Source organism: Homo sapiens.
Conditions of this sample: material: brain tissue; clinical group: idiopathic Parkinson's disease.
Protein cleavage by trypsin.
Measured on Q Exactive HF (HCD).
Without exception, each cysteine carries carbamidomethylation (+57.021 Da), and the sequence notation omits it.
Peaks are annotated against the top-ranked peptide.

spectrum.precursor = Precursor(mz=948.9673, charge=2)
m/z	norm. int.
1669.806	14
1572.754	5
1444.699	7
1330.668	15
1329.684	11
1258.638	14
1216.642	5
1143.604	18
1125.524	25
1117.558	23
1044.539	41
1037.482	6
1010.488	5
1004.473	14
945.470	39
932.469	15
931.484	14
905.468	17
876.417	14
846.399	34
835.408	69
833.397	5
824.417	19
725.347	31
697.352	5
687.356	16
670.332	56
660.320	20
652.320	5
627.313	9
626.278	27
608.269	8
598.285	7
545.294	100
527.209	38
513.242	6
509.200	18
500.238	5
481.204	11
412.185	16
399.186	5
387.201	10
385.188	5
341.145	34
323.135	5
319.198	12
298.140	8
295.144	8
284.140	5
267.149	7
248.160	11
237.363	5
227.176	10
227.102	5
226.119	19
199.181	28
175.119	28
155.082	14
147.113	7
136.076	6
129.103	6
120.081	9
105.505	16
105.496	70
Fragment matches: y1 +R 175.12 | y7 876.42 | y8 +Q 1004.47 | y9 +L 1117.56 | y11 +NV 1330.67 | b2 +FF 295.14 | a2 267.15 | Imm-F 120.08
Match: FFNSANVLQGFQMHTR
Reliability: probable
Calculated mass: 1895.9101 Da
Intensity explained: 10%
Backbone bonds with an ion: 6 of 15
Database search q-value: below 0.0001
Protein: MAP kinase-activating death domain protein (MADD, Q8WXG6)
Protein positions: 496-511
Organism: Homo sapiens
Precursor neutral mass: 1895.920 Da
Residues whose order the peaks leave open: N3-A5, N6-V7, G10-T15